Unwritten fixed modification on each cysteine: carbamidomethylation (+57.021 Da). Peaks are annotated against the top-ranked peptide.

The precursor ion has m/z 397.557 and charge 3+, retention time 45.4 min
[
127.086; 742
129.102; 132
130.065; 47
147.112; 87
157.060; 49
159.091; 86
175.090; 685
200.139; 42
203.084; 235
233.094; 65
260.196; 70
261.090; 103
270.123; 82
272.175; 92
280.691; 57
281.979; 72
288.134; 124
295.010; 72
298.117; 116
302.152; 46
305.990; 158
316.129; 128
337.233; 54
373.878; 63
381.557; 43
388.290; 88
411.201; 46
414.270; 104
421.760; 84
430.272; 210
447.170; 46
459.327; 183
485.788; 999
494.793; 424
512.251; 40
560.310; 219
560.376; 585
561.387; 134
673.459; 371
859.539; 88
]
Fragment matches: 129.102: y1-H2O | 147.112: y1 | 159.091: immonium W | 175.090: a2 | 200.139: internal AK | 203.084: b2 | 233.094: internal ME-CO | 260.196: y2 | 261.090: internal ME | 272.175: y5-NH3^2 | 280.691: y5^2 | 288.134: internal EW-CO | 298.117: internal EW-H2O | 316.129: internal EW | 337.233: y6^2 | 373.878: y9^3 | 388.290: y3 | 414.270: internal ITAK | 421.760: y7-NH3^2 | 430.272: y7^2 | 447.170: internal MEW | 459.327: y4 | 485.788: y8-H2O^2 | 494.793: y8^2 | 560.310: y9^2 | 560.376: y5 | 673.459: y6 | 859.539: y7
Candidates:
#1 AMEWITAKLK | 99%
Modified residues: none; Formula: C55H91N13O14S; Monoisotopic mass: 1189.6529 Da; Explained intensity: 78%; Backbone bonds with an ion: 9 of 9; Protein match: ATP-dependent 6-phosphofructokinase, platelet type (PFKP, Q01813); Measured neutral mass: 1189.649 Da; Residues the ladder does not order: none

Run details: The sample derives from Homo sapiens. The digest was prepared with trypsin. Peptide fragmentation: HCD.